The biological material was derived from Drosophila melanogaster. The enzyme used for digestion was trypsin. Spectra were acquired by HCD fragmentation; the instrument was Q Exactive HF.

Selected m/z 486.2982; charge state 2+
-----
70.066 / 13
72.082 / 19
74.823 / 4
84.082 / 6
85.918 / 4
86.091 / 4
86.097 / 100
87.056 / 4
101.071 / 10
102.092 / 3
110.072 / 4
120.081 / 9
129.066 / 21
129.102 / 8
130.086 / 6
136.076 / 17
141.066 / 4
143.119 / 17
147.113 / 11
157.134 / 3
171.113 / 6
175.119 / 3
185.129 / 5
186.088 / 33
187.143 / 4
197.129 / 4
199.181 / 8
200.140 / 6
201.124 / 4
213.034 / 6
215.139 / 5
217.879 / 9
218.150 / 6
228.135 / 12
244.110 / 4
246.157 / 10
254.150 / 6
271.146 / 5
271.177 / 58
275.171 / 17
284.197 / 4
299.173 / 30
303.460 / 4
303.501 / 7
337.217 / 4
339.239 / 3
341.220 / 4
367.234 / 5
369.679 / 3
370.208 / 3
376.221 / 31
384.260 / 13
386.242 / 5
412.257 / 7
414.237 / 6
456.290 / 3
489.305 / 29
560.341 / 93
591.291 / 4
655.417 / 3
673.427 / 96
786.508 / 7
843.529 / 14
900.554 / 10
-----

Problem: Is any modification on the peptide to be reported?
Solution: No modifications to list.

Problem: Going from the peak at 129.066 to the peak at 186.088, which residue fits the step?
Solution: Measured gap 57.022 versus residue mass 57.021: a match to glycine (G).

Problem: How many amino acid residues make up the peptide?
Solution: Residues: 11.

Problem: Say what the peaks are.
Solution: 86.097 Imm-L/I, 673.427 y7+, 560.341 y6+, 271.177 a4+, 186.088 b3+, 376.221 y4+, 299.173 b4+, 489.305 y5+, 129.066 b2+, 275.171 y3+, 143.119 int GL-CO, 843.529 y9+, 384.260 a5+, 228.135 int GGL, 147.113 y1+, 900.554 y10+, 101.071 a2+, 129.102 y1-H2O+, 786.508 y8+, 412.257 b5+, 84.082 Imm-K-NH3, 218.150 y2+, 171.113 int GL, 200.140 y2-H2O+, 130.086 y1-NH3+, 185.129 int LA, 215.139 int LT, 197.129 int LT-H2O, 337.217 y7++, 341.220 int GGLL, 187.143 int LT-CO, 201.124 y2-NH3+, 284.197 int GLL, 157.134 int LA-CO, 655.417 y7-H2O+

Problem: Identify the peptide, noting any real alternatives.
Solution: AGGLLALTGAK - 0.99

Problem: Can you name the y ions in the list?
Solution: y1, y2, y3, y4, y5, y6, y7, y8, y9 and y10.

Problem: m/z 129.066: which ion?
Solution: It is b2+ at m/z 129.066: the first 2 residues (AG), charge 1+.

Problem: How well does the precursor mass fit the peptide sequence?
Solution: The theoretical value, m/z 486.2978, yields a relative error of +0.7 ppm.